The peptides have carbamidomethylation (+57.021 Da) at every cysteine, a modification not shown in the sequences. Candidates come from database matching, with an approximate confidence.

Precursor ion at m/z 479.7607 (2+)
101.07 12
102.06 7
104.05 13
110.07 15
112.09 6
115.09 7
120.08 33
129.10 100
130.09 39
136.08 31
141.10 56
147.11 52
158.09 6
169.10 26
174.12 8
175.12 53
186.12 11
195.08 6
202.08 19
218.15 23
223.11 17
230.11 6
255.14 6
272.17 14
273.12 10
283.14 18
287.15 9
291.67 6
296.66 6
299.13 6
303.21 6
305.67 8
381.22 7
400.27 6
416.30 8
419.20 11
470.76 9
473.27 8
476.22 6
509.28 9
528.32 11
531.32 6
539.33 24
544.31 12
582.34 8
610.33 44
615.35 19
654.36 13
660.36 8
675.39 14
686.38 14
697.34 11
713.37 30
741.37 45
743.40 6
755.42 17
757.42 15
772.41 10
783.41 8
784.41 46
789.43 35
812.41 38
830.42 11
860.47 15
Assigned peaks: y1+ +K = 147.11; y2+ +A = 218.15; b3+ +[Gln->pyro-Glu]-QLR = 381.22; b4+ +Q = 509.28; b4++ = 255.14; b5+ +T = 610.33; b5++ = 305.67; b6+ +M = 741.37; b7+ +A = 812.41; y1-H2O+ = 129.10; y1-NH3+ = 130.09; b5-H2O++ = 296.66; a5+ = 582.34; a6+ = 713.37; a7+ = 784.41; precursor-H2O++ = 470.76; imm Q = 101.07; imm M = 104.05; imm R-NH3 = 112.09
Peptide call: [Gln->pyro-Glu]-QLRQTMAK - highly likely
Modifications: cyclisation to pyroglutamate on the N-terminus; Elemental formula: C40H71N13O12S; Theoretical neutral mass: 957.5066 Da; Cleavages seen: 5 of 7; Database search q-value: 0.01

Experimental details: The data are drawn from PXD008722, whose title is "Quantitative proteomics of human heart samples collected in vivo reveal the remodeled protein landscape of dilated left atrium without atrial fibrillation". Organism of origin: Homo sapiens. Sample details: material: right atrium biopsy; clinical group: mitral valve regurgitation; fraction: 10. Cleaved with trypsin. Peptides were fragmented with HCD and the spectra were recorded on Q Exactive.